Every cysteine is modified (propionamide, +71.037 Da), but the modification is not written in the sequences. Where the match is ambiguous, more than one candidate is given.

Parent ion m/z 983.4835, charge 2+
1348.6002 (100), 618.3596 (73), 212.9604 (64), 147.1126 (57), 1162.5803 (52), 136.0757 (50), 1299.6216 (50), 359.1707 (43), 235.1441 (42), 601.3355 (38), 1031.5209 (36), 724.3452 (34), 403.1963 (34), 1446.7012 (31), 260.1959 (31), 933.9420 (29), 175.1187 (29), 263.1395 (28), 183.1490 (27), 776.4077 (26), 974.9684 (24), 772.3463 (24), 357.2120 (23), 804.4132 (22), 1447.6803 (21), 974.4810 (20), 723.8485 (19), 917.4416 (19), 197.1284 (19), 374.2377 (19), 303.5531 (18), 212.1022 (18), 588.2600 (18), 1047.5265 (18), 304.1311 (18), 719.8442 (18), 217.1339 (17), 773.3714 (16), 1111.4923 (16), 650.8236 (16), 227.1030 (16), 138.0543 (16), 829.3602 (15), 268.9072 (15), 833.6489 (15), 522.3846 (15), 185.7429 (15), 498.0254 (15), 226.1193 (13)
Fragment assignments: Imm-Y (136.0757), y(1)+ (147.1126), int. NP (212.1022), a(2)+ (235.1441), y(2)+ (260.1959), b(2)+ (263.1395), y(3)-NH3+ (357.2120), int. NPF (359.1707), y(3)+ (374.2377), b(4)-H2O+ (403.1963), y(5)-NH3+ (601.3355), y(5)+ (618.3596), y(12)++ (723.8485), y(13)++ (773.3714), a(7)+ (776.4077), b(7)+ (804.4132), b(8)-H2O+ (917.4416), y(16)++ (933.9420), p-H2O++ (974.4810), p-NH3++ (974.9684), y(9)+ (1031.5209), y(10)+ (1162.5803), y(11)+ (1299.6216), b(12)+ (1348.6002), y(12)+ (1446.7012)
Putative peptide: VYGTVFHMNQGNPFNLK
How sure: confident, 99%
Mods: none | Molecular formula: C90H132N24O24S | Monoisotopic mass: 1964.9567 Da | Mass error: -2.2 ppm | Matched intensity: 65% | Residues the ladder does not order: G3-T4, N9-N12, P13-F14

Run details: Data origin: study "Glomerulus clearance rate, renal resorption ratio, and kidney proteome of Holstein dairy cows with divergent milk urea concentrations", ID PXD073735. The biological material was derived from Bos taurus. Sample conditions: strain: German Holstein; material: kidney cortex and medulla; medium: total mixed ration, 15% crude protein. Digestion protease: trypsin. The data come from Q Exactive HF.